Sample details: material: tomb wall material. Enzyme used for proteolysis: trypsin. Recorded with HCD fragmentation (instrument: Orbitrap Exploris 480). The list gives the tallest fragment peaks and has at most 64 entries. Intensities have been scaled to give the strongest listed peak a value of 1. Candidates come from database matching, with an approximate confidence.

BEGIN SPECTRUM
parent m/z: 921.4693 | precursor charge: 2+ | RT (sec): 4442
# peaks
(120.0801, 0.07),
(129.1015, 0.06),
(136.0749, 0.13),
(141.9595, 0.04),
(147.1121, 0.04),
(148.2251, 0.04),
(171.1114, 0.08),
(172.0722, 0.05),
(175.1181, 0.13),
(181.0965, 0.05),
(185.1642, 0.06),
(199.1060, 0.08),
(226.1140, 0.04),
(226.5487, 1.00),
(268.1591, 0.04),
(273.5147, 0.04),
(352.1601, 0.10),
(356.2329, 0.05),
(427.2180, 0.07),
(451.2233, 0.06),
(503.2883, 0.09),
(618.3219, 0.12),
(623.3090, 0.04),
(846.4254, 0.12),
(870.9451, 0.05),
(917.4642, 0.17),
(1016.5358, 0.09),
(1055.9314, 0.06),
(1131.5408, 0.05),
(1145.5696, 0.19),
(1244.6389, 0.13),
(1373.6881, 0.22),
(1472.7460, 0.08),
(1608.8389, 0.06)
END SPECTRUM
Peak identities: 175.12: y1, 503.29: y5, 618.32: y6, 846.43: y8, 917.46: y9, 1016.54: y10, 1145.57: y11, 1244.64: y12, 1373.69: y13, 1472.75: y14, 172.07: b2, 352.16: b4-H2O, 451.22: b5-H2O, 171.11: int(VA), 181.10: int(PT-H2O), 199.11: int(PT), 427.22: int(PTVE)
Top candidate: GNPTVEVEVALDDGSLAR
Posterior probability: 99%
Monoisotopic mass: 1840.9167 Da
Precursor error: +4.0 ppm
Bonds covered: 11 of 17
Order not fixed by the main ion series: G1-N2, P3-T4, L11-D12, G14-A17